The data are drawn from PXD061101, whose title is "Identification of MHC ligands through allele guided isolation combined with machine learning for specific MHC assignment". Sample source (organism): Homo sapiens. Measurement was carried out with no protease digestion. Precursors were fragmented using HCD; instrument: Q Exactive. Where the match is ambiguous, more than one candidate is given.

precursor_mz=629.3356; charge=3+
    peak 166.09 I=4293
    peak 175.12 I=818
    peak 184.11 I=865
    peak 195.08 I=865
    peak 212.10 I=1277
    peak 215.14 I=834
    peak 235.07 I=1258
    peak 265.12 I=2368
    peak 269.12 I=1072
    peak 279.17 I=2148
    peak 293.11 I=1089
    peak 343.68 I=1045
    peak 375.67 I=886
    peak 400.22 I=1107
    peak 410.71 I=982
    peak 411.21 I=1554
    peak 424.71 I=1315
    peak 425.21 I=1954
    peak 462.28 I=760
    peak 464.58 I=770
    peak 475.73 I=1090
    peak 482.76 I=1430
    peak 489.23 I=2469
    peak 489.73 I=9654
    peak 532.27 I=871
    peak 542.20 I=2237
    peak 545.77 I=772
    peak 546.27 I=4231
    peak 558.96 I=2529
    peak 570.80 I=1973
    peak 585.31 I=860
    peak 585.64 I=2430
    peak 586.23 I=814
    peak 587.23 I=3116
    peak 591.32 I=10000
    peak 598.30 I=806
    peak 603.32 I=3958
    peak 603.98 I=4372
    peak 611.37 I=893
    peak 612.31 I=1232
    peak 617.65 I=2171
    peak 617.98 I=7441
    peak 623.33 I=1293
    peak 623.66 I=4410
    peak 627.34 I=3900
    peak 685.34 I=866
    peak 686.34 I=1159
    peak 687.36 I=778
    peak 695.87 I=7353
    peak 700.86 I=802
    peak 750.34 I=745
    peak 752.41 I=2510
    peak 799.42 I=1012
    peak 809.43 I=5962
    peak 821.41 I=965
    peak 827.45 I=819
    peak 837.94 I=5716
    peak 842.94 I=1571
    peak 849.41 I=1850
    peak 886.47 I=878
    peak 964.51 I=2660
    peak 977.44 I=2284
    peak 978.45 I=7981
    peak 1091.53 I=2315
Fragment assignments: 175.12 = y1 | 184.11 = a2 | 195.08 = b2-NH3 | 212.10 = b2 | 269.12 = b3 | 558.96 = y14^3+ | 570.80 = y9^2+ | 591.32 = y15^3+ | 623.33 = parent-H2O^3+ | 623.66 = parent-NH3^3+ | 627.34 = y10^2+ | 687.36 = y11-NH3^2+ | 695.87 = y11^2+ | 752.41 = y12^2+ | 809.43 = y13^2+ | 837.94 = y14^2+ | 886.47 = y15^2+
Best hit: NPGNLHLFINAYNSRR
Probability correct: 0.90
Mods: none
Calculated mass: 1884.9707 Da
Intensity explained: 35%
Protein: Protein NDRG1 (NDRG1, Q92597)
Organism: Homo sapiens
Measured neutral mass: 1884.985 Da
Residues the ladder does not order: F8-R15